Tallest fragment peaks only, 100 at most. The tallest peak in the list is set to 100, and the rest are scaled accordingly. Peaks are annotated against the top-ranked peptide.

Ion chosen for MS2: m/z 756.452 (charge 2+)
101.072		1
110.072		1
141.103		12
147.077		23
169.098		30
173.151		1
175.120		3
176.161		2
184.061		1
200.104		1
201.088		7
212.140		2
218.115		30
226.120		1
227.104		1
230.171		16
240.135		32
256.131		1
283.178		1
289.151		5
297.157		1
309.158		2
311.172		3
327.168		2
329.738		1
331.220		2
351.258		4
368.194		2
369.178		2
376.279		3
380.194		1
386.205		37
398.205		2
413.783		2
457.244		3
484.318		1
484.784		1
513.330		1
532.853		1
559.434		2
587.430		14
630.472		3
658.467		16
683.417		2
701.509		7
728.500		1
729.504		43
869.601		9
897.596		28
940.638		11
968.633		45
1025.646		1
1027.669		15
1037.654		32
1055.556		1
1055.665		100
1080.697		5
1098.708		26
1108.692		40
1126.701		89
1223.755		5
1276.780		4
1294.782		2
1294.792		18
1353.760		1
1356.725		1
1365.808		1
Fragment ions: 147.077: y1; 218.115: y2; 289.151: y3; 386.205: y4; 457.244: y5; 587.430: b1; 658.467: b2; 729.504: b3; 897.596: b5; 968.633: b6; 1055.665: b7; 1126.701: b8; 1223.755: b9; 1294.792: b10; 683.417: b11++; 200.104: y2-H2O; 201.088: y2-NH3; 368.194: y4-H2O; 369.178: y4-NH3; 1037.654: b7-H2O; 1108.692: b8-H2O; 1276.780: b10-H2O; 559.434: a1; 630.472: a2; 701.509: a3; 869.601: a5; 940.638: a6; 1027.669: a7; 1098.708: a8; 141.103: int AP-CO; 169.098: int AP; 240.135: int AAP; 256.131: int SAP; 311.172: int AAPA; 327.168: int PAAS; 398.205: int PAASA; 101.072: immonium Q; 230.171: whole tag
Likeliest peptide: (+229.16)-K(+229.16)AAPAASAPAAQ (very strong, 99%)
Chemical formula: C61[13C]8H116N16[15N]2O19; Monoisotopic mass: 1510.8873 Da; Explained intensity: 93%; Bond coverage: 10 of 11; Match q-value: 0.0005; Protein: Uncharacterized protein (H16_A3058, Q0K788); Taxon: Cupriavidus necator; Measured neutral mass: 1510.889 Da

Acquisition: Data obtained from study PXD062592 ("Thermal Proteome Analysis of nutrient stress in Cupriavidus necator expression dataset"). Taxon: Cupriavidus necator H16. Conditions of this sample: strain: H16; material: cells. Digestion protease: trypsin. Acquisition instrument: Q Exactive. The software merged each recognised isotope cluster into one peak at charge 1.